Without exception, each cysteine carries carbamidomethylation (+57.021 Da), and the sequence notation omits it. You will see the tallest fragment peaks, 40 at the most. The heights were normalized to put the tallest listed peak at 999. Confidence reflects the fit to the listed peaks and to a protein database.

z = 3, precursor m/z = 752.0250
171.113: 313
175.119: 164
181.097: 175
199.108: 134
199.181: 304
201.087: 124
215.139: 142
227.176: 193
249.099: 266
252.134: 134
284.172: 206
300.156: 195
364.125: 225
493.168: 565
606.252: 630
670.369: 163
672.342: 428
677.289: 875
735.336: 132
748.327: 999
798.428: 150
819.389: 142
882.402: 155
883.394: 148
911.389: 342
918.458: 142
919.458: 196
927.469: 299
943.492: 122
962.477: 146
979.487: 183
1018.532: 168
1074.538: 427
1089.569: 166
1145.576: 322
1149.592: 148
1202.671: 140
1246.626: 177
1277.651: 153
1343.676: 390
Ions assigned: {"748.33": "b7", "677.29": "b6", "606.25": "b5", "493.17": "b4", "672.34": "y11 2+", "1074.54": "y8", "1343.68": "y11", "911.39": "b8", "1145.58": "y9", "171.11": "internal PT-CO", "927.47": "y7", "249.10": "b2", "364.13": "b3", "284.17": "y2", "1246.63": "y10", "181.10": "internal PT-H2O", "670.37": "y5", "798.43": "y6", "883.39": "a8", "199.11": "internal PT"}
Match: (-17.03)-QHDELAAYPTAFEQSWLHK 99%
PTMs: cyclisation to pyroglutamate on the N-terminus; Molecular formula: C104H144N26O31; Calculated mass: 2253.0491 Da; Precursor mass error: +1.8 ppm; Intensity explained: 69%; Protein match: Electron transfer flavoprotein-ubiquinone oxidoreductase (fixC, Q0KC07); Location: 371-389

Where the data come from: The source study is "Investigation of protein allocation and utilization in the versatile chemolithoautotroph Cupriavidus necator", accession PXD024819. Sample species: Cupriavidus necator H16. Sample details: strain: H16 (DSM 428); genome: GCA_000009285.2; material: whole cells; setting: chemostat steady state; medium: minimal medium, ammonium limitation (fructose carbon source); dilution rate: 0.25 per hour. Enzyme: trypsin. Instrument: Q Exactive HF (fragmentation by HCD).